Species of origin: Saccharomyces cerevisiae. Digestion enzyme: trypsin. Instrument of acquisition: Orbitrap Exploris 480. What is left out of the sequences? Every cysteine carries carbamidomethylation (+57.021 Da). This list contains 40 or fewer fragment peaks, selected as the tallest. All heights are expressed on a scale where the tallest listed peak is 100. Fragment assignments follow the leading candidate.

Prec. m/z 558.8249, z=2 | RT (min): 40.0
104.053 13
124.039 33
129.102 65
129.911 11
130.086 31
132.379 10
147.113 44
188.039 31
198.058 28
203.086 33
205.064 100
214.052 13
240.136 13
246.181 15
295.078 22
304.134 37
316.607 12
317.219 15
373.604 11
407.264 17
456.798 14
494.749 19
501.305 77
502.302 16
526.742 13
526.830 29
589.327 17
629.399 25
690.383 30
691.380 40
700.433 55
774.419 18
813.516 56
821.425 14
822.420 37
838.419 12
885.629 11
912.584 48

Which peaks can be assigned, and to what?
| m/z | ion |
|---|---|
| 205.064 | b2 |
| 501.305 | y5 |
| 129.102 | y1-H2O |
| 813.516 | y8 |
| 700.433 | y7 |
| 912.584 | y9 |
| 147.113 | y1 |
| 304.134 | b3 |
| 130.086 | y1-NH3 |
| 526.830 | precursor-CH4SO++ |
| 629.399 | y6 |
| 407.264 | y8++ |
| 246.181 | y2 |
| 456.798 | y9++ |
| 104.053 | imm. M |
| 240.136 | b3-CH4SO |

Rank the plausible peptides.
GM[Oxidation]VLAKPGTVK 0.99
Looks chimeric with: M[Oxidation]M[Oxidation]MTSGQAVK, charge 2, m/z 558.25; its peaks: b2 295.078, y3 317.219, y5 502.302, y6 589.327, y7 690.383, y8 821.425